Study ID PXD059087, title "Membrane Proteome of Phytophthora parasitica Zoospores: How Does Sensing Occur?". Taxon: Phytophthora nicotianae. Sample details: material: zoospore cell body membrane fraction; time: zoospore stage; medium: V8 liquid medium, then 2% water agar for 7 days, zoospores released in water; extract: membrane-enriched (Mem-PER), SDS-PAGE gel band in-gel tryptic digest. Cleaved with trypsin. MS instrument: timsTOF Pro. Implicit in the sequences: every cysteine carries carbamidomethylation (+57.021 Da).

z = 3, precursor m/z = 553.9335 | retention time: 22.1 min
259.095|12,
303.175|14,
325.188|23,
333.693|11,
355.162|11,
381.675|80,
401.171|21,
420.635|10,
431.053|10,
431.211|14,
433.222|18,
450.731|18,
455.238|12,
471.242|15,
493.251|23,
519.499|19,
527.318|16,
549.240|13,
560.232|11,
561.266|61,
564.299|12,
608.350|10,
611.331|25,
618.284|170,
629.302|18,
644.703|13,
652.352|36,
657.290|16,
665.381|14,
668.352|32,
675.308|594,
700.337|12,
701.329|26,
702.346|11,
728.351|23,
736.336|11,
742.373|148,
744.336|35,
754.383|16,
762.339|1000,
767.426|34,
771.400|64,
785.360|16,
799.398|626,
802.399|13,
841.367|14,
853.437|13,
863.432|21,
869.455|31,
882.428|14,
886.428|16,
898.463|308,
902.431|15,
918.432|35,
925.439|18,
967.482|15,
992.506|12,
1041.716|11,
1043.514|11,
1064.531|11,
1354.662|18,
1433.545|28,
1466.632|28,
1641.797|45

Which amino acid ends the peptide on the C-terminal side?
Residue: arginine (R).

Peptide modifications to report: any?
No modifications to list.

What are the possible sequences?
GIHFVGMGVSGGEEGAR
Probability: 99%

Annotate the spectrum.
303.175	y3
561.266	y5
618.284	y6
675.308	y7
762.339	y8
381.675	y8 2+
431.211	y9 2+
918.432	y10
455.238	b4
611.331	b6
742.373	b7
799.398	b8
898.463	b9
493.251	b10 2+
657.290	y7-H2O
744.336	y8-H2O
736.336	y15-H2O 2+
967.482	b10-H2O
771.400	a8
259.095	int. EE

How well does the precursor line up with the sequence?
Calc. m/z 553.9351, error -2.9 ppm.

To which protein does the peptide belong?
6-phosphogluconate dehydrogenase, decarboxylating (L917_08051, W2LB39), residues 158 to 174 (shared; other genes: 2).

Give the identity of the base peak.
mz=762.339; ion=y8; description=the last 8 residues (SGGEEGAR), charge 1+

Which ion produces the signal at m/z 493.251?
Identity of m/z 493.251: b10 2+ - the first 10 residues (GIHFVGMGVS), charge 2+.